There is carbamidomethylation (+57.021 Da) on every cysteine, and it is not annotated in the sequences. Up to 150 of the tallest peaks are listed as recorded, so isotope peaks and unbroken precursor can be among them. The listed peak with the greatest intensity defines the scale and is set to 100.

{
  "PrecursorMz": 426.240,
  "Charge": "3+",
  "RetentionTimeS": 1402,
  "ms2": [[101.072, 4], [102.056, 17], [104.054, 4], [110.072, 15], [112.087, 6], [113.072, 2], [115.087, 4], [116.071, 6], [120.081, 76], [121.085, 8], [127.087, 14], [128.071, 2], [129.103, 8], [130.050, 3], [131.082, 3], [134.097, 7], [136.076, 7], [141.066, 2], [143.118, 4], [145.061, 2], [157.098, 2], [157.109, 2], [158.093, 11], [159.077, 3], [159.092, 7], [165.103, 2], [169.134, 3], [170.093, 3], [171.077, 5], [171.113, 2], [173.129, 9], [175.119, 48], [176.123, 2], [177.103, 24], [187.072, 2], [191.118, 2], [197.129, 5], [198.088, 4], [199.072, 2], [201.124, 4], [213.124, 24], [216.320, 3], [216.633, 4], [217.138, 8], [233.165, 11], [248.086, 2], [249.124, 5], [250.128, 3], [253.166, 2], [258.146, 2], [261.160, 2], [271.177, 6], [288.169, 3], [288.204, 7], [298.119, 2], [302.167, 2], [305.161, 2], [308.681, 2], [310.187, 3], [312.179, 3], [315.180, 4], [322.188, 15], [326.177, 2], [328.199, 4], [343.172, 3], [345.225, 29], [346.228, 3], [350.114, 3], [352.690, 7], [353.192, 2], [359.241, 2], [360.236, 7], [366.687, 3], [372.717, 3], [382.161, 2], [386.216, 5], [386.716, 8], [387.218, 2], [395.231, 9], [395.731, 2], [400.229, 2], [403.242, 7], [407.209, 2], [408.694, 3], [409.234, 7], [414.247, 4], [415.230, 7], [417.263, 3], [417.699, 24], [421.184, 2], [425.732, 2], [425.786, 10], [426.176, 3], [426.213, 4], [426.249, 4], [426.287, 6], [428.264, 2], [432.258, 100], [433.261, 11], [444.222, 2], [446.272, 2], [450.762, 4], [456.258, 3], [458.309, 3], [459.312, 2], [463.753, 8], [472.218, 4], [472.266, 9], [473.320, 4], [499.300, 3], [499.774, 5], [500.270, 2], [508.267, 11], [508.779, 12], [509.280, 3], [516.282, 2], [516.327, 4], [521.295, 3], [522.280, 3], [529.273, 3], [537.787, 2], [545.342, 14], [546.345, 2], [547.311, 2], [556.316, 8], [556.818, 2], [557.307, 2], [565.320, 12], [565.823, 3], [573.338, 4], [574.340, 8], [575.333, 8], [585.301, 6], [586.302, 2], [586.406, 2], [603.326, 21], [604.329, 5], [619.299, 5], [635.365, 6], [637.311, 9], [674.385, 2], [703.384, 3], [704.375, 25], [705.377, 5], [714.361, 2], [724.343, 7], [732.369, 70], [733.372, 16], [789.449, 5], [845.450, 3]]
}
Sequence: FIRGEEISGLR
Probability: 99%
Mods: none; Chemical formula: C56H93N17O17; Calculated mass: 1275.6935 Da; Share of listed intensity explained: 56%; Bond coverage: 9 of 10; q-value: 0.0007; Protein match: Putative Type IV pilus assembly protein PilY1 (NITINOP_1157, A0A0S4KUQ9); Protein's organism: Candidatus Nitrospira; Neutral mass: 1275.698 Da
Annotation:
102.056 imm E
112.087 imm R-17
120.081 imm F
121.085 imm F+i
143.118 internal GL-28
145.061 internal SG
157.109 y1-18
158.093 y1-17
159.077 internal GE-28
171.113 internal GL
173.129 internal IS-28
175.119 y1
176.123 y1+i
187.072 internal GE
201.124 internal IS
216.633 y4^2
233.165 a2
258.146 internal ISG
261.160 b2
271.177 y2-17
288.204 y2
302.167 b5^2
328.199 y3-17
343.172 internal RGE
345.225 y3
346.228 y3+i
366.687 b6^2
414.247 y4-18
415.230 y4-17
417.263 b3
432.258 y4
433.261 y4+i
456.258 internal IRGE
472.218 internal RGEE
499.774 y9-18^2
508.779 y9^2
509.280 y9^2+i
545.342 y5
546.345 y5+i
556.316 y10-18^2
556.818 y10-18^2+i
565.320 y10^2
565.823 y10^2+i
575.333 a5
603.326 b5
604.329 b5+i
674.385 y6
704.375 a6
705.377 a6+i
714.361 b6-18
732.369 b6
733.372 b6+i
845.450 b7

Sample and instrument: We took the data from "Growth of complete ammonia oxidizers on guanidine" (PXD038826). The biological source of the sample is Candidatus Nitrospira inopinata. The protein sample was treated with trypsin for digestion. Spectra from Q Exactive HF, fragmentation method HCD.